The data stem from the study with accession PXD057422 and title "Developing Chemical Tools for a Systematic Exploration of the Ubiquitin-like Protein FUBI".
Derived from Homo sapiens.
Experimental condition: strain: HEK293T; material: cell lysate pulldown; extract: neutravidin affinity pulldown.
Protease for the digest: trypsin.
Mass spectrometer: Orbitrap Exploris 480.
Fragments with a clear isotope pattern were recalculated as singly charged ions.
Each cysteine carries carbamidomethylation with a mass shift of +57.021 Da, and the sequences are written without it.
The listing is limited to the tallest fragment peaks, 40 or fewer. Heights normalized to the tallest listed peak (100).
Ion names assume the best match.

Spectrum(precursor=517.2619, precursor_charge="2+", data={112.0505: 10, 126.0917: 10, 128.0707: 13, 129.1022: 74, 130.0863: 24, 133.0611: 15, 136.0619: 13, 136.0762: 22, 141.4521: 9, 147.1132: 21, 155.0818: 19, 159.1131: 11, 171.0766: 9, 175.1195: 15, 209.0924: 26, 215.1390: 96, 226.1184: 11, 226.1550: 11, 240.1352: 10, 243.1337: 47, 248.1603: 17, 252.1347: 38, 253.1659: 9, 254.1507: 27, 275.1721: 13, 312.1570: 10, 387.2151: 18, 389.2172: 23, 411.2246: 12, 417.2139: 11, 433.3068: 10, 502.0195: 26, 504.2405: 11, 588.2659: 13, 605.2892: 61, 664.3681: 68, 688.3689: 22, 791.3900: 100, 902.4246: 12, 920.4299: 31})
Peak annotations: y1 at 147.1132 | y2 at 275.1721 | y3 at 389.2172 | y4 at 504.2405 | y5 at 605.2892 | y7 at 791.3900 | y8 at 920.4299 | b2 at 243.1337 | y1-H2O at 129.1022 | y1-NH3 at 130.0863 | y5-NH3 at 588.2659 | y8-H2O at 902.4246 | b3-H2O at 312.1570 | b4-H2O at 411.2246 | a2 at 215.1390
Shortlist:
  IESVTDNQK 99%
Modifications: none
Chemical formula: C42H72N12O18
Precursor error: +0.5 ppm
Share of listed intensity explained: 55%
Backbone bonds with an ion: 7 of 8
Protein: Ubiquitin carboxyl-terminal hydrolase 16 (USP16, Q9Y5T5)
Residues the ladder does not order: S3-V4